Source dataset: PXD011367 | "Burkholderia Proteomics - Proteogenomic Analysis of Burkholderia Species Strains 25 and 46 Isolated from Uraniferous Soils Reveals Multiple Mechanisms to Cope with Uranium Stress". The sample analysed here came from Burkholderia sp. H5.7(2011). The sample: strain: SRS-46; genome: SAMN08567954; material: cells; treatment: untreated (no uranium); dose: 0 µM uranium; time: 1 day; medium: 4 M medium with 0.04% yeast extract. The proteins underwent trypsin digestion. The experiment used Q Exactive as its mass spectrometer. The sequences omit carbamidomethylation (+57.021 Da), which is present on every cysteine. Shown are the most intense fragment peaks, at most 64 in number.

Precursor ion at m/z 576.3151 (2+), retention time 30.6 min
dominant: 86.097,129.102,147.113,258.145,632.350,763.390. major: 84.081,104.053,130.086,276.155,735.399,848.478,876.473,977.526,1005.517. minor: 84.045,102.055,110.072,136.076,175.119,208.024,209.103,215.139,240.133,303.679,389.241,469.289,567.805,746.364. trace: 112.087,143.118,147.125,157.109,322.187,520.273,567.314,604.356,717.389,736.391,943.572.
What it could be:
1) RQLAYMIEK (prob. 0.99)
PTMs: none
Precursor error: -1.1 ppm
Bonds covered: 5 of 8
Observed mass: 1150.616 Da
Order not fixed by the main ion series: R1-A4
Fragment assignments: 763.39 (b_6); 86.10 (immonium L/I); 147.11 (y_1); 129.10 (y_1-18); 632.35 (b_5); 258.15 (y_2-18); 876.47 (b_7); 848.48 (a_7); 130.09 (y_1-17); 84.08 (immonium K-17); 276.16 (y_2); 1005.52 (b_8); 104.05 (immonium M); 735.40 (a_6); 977.53 (a_8); 136.08 (immonium Y); 102.06 (immonium E); 469.29 (b_4); 567.81 (prec-17^2+); 389.24 (y_3); 84.05 (immonium E-18); 746.36 (b_6-17); 567.31 (prec-18^2+); 604.36 (a_5); 112.09 (immonium R-17)